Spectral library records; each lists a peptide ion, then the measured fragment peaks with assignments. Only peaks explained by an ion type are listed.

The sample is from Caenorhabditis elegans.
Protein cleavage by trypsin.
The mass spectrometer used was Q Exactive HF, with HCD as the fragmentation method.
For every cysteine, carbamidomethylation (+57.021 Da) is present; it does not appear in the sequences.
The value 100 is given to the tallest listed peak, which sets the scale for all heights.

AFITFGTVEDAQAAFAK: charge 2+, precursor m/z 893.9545
[147.113, 11] [y1]
[191.118, 47] [a2]
[215.139, 25] [internal IT]
[218.150, 20] [y2]
[219.113, 100] [b2]
[221.129, 25] [internal TF-28]
[249.124, 6] [internal TF]
[271.140, 5] [internal AQA]
[332.197, 25] [b3]
[344.196, 10] [internal FIT-18]
[362.205, 8] [internal FIT]
[365.218, 25] [y3]
[415.234, 33] [b4-18]
[433.243, 26] [b4]
[436.255, 21] [y4]
[507.293, 25] [y5]
[706.386, 23] [y7]
[821.416, 20] [y8]
[950.453, 44] [y9]
[1049.526, 24] [y10]
[1150.568, 20] [y11]
[1207.601, 71] [y12]
[1354.663, 32] [y13]
[1455.702, 32] [y14]
Chance of being right: 99%

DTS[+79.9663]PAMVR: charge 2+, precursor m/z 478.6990
[70.066, 32] [Imm-P]
[72.081, 24] [Imm-V]
[74.061, 4] [Imm-T]
[88.040, 33] [a1]
[175.120, 24] [y1]
[189.087, 32] [a2]
[199.072, 12] [b2-18]
[217.083, 21] [b2]
[274.188, 15] [y2]
[287.164, 45] [y5^2]
[321.675, 100] [y6-98^2]
[405.229, 46] [y3]
[476.266, 42] [y4]
[573.320, 83] [y5]
[642.344, 27] [y6-98]
Chance of being right: 99%

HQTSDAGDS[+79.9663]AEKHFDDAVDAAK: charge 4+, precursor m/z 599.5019
[218.150, 26] [y2]
[249.098, 25] [b2-17]
[266.123, 49] [b2]
[289.187, 38] [y3]
[404.212, 30] [y4]
[436.194, 8] [b4-18]
[503.282, 10] [y5]
[569.232, 100] [b5]
[574.325, 10] [y6]
[640.269, 10] [b6]
[689.347, 9] [y7]
[743.346, 10] [y14-98^2]
[800.864, 9] [y15-98^2]
[804.371, 15] [y8]
[812.321, 12] [b8]
[951.443, 10] [y9]
Chance of being right: 99%